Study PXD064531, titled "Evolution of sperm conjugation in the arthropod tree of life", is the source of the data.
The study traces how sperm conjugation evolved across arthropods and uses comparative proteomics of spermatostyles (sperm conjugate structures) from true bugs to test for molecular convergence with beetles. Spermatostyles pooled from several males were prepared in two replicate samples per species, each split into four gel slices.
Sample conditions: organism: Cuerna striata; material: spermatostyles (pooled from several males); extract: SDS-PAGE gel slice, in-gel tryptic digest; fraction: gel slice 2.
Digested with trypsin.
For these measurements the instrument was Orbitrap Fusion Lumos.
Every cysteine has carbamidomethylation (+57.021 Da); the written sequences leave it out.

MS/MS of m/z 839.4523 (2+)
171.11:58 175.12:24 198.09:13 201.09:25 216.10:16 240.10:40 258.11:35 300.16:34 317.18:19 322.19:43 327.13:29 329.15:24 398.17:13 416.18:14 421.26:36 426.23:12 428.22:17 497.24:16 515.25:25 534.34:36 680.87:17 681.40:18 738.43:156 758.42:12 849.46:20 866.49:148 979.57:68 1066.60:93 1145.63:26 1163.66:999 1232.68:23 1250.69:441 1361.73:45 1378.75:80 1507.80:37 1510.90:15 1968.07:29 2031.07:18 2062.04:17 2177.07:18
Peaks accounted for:
175.12 y1
322.19 y2
421.26 y3
534.34 y4
738.43 y6
866.49 y7
979.57 y8
1066.60 y9
1163.66 y10
1250.69 y11
1378.75 y12
1507.80 y13
171.11 b2
300.16 b3
428.22 b4
515.25 b5
849.46 y7-17
1232.68 y11-18
1361.73 y12-17
680.87 y12-18^2
497.24 b5-18
198.09 internal-QS-18
201.09 internal-AE
216.10 internal-QS
240.10 internal-EQ-18
258.11 internal-EQ
329.15 internal-AEQ
416.18 internal-AEQS
426.23 internal-PSLQ
Peptide: VAEQSPSLQGFLVFR (prob. 99%)
Modifications: none | Monoisotopic mass: 1676.8886 Da | Intensity explained: 92% | Order taken from the database: V1-A2, G10-F11